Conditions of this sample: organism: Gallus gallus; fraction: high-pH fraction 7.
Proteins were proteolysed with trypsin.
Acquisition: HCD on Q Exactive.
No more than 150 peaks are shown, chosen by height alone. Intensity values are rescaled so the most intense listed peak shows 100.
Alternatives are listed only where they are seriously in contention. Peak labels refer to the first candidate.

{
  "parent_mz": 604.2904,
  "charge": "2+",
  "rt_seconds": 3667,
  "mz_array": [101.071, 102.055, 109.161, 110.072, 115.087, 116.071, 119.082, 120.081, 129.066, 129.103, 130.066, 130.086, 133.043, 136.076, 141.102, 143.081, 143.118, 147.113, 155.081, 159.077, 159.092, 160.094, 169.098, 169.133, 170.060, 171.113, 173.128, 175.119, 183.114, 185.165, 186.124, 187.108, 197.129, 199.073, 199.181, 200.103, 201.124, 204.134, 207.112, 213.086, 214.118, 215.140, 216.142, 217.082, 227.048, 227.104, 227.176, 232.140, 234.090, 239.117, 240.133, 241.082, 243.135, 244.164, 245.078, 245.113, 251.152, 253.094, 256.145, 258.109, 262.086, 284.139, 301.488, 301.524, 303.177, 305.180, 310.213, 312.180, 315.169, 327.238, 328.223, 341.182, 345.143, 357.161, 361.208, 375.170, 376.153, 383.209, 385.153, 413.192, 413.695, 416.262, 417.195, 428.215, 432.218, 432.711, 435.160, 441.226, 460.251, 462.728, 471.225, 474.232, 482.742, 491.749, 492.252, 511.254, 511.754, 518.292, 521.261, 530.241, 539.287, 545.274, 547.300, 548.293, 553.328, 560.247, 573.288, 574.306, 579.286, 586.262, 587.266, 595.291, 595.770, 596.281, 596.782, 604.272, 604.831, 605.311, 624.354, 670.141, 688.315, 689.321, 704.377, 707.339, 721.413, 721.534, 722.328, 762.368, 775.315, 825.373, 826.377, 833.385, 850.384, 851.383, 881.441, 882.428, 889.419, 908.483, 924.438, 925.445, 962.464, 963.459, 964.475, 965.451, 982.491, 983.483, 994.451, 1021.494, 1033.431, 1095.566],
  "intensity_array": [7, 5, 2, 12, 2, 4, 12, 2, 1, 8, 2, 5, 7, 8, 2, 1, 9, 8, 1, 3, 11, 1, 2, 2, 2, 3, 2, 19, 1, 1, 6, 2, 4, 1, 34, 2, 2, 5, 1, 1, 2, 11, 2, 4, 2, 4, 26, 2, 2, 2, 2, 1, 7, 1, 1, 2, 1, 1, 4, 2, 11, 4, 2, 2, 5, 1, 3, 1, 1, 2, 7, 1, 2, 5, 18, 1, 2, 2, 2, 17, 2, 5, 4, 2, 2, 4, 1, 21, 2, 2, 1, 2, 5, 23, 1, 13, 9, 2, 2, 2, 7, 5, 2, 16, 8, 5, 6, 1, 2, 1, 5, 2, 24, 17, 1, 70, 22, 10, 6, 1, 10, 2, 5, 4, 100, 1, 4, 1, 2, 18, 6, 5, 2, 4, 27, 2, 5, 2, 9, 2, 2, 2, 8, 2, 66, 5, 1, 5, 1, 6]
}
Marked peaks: 175.12 y1 +R | 312.18 y2 +H | 573.29 y4 +FN | 688.32 y5 +D | 825.37 y6 +H | 413.19 y6²⁺ | 924.44 y7 +V | 462.73 y7²⁺ | 1021.49 y8 +P | 511.25 y8²⁺ | 284.14 b2 +WP | 383.21 b3 +V | 256.15 a2 | 595.29 precursor-H2O²⁺ | 595.77 precursor-NH3²⁺ | 110.07 imm(H) | 120.08 imm(F) | 159.09 imm(W) | 160.09 imm(W) 13C | 413.70 y6²⁺ 13C | 511.75 y8²⁺ 13C | 689.32 y5 13C | 826.38 y6 13C | 925.45 y7 13C
Shortlist: {"WPVHDFNHR": 0.99}
Formula: C56H74N18O13 | Calculated monoisotopic mass: 1206.5683 Da | Error: -1.7 ppm | Bonds covered: 7 of 8 | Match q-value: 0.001 | Neutral mass: 1206.566 Da | Order taken from the database: F6-N7